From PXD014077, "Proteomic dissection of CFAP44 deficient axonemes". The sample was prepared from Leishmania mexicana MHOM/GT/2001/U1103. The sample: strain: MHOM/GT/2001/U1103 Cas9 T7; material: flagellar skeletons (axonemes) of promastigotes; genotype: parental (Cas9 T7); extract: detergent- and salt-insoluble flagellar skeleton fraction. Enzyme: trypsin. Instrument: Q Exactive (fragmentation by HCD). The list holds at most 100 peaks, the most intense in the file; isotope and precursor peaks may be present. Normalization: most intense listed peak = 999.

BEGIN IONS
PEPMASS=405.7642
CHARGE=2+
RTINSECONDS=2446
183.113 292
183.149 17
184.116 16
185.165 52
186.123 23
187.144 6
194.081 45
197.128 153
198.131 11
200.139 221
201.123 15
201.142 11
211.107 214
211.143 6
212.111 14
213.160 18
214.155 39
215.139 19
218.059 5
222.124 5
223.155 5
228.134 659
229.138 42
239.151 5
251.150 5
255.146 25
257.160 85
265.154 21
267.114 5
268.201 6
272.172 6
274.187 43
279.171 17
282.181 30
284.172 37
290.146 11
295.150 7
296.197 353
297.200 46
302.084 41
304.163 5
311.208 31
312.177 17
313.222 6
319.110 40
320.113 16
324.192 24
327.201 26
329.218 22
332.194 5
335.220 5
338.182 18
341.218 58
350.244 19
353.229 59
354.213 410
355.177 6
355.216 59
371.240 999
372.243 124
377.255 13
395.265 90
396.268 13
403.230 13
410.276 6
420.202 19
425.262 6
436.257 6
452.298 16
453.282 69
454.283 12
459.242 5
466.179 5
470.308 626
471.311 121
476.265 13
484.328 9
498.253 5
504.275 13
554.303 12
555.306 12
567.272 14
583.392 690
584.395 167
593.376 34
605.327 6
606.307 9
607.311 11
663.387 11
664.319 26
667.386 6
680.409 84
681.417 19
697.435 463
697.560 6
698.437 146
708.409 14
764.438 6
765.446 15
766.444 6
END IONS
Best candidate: LNIVPVR - 99%
PTMs: none | Chemical formula: C37H67N11O9 | Theoretical neutral mass: 809.5123 Da | Bond coverage: 5 of 6 | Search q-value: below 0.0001 | Stretches of unproven order: V6-R7
Interpreted peaks:
- 185.165: internal-IV-CO
- 197.128: internal-VP
- 198.131: internal-VP isotope
- 200.139: a2
- 201.142: a2 isotope
- 211.107: b2-NH3
- 212.111: b2-NH3 isotope
- 213.160: internal-IV
- 228.134: b2
- 229.138: b2 isotope
- 257.160: y2-NH3
- 274.187: y2
- 296.197: internal-VPV
- 297.200: internal-VPV isotope
- 313.222: a3
- 324.192: b3-NH3
- 327.201: internal-NIV
- 341.218: b3
- 353.229: y3-H2O
- 354.213: y3-NH3
- 355.216: y3-NH3 isotope
- 371.240: y3
- 372.243: y3 isotope
- 452.298: y4-H2O
- 453.282: y4-NH3
- 454.283: y4-NH3 isotope
- 470.308: y4
- 471.311: y4 isotope
- 583.392: y5
- 584.395: y5 isotope
- 680.409: y6-NH3
- 681.417: y6-NH3 isotope
- 697.435: y6
- 698.437: y6 isotope